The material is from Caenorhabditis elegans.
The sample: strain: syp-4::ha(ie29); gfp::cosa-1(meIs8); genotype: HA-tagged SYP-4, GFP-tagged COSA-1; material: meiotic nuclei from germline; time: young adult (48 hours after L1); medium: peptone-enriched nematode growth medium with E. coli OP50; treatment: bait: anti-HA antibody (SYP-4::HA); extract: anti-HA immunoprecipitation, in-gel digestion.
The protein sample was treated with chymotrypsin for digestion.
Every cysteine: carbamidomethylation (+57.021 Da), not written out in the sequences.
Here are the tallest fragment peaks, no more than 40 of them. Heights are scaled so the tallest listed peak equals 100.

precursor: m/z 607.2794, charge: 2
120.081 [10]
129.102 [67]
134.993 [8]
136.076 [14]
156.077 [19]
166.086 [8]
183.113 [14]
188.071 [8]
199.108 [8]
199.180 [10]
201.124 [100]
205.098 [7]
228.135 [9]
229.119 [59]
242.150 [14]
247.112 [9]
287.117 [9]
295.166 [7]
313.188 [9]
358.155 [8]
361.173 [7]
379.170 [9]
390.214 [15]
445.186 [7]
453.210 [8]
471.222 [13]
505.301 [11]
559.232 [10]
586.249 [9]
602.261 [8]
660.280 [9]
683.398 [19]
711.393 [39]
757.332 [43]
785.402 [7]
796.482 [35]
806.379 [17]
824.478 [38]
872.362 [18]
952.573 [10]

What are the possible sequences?
DLIDPTNSAMH (secure, 99%)

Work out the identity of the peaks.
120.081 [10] ?
129.102 [67] ?
134.993 [8] ?
136.076 [14] ?
156.077 [19] y1
166.086 [8] ?
183.113 [14] ?
188.071 [8] ?
199.108 [8] int. PT
199.180 [10] ?
201.124 [100] a2
205.098 [7] ?
228.135 [9] ?
229.119 [59] b2
242.150 [14] ?
247.112 [9] ?
287.117 [9] y2
295.166 [7] ?
313.188 [9] ?
358.155 [8] y3
361.173 [7] ?
379.170 [9] y7(2+)
390.214 [15] ?
445.186 [7] y4
453.210 [8] ?
471.222 [13] int. PTNSA
505.301 [11] ?
559.232 [10] y5
586.249 [9] ?
602.261 [8] int. PTNSAM
660.280 [9] y6
683.398 [19] ?
711.393 [39] ?
757.332 [43] y7
785.402 [7] ?
796.482 [35] ?
806.379 [17] ?
824.478 [38] ?
872.362 [18] y8
952.573 [10] ?

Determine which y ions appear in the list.
y1, y2, y3, y4, y5, y6, y7 and y8.

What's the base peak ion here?
Ion: a2. m/z: 201.124. Corresponds to the first 2 residues (DL), charge 1+, minus CO.